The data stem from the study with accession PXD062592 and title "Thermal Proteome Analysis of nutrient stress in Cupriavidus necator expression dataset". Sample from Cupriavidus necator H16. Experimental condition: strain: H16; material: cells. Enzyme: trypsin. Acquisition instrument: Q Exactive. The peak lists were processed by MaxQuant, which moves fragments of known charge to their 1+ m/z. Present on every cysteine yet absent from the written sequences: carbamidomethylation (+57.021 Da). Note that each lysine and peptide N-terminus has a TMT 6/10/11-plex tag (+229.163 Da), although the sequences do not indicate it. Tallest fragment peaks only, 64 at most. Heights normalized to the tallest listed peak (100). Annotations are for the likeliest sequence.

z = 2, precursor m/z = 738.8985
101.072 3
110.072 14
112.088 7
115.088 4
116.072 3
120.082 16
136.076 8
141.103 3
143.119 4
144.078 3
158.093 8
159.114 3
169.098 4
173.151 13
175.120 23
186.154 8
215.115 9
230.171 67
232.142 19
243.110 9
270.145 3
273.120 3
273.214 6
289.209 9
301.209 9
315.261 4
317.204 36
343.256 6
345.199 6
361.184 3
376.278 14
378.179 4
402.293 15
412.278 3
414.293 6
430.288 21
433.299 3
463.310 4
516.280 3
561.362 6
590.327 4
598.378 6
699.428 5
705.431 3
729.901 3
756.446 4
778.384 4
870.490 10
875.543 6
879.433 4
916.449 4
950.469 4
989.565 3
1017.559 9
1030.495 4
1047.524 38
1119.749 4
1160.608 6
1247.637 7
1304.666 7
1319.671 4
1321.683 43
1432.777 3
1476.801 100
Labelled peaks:
- imm R-17, 112.088
- imm F, 120.082
- y1-17, 158.093
- y1, 175.120
- y2-17, 215.115
- tag ion, 230.171
- y2, 232.142
- int(PAT), 270.145
- int(TGN), 273.120
- a1, 289.209
- b1, 317.204
- y3, 361.184
- a2, 402.293
- b2-18, 412.278
- b2, 430.288
- b4, 598.378
- b5, 699.428
- prec-18^2+, 729.901
- b6, 756.446
- y7, 778.384
- b7, 870.490
- y8, 879.433
- y9, 950.469
- a8, 989.565
- b8, 1017.559
- y10-17, 1030.495
- y10, 1047.524
- y11, 1160.608
- prec, 1476.801
Top hit: SLPATGNFVEGR
Probability: 90%
Modified residues: only the fixed ones; Molecular formula: C62[13C]4H106N17[15N]O20; Calculated monoisotopic mass: 1475.7935 Da; Share of listed intensity explained: 65%; From protein: Ergothioneine biosynthesis protein EgtB (H16_A1576, Q0KBB3); Protein positions: 324-335; Observed mass: 1475.782 Da; Residues whose order the peaks leave open: none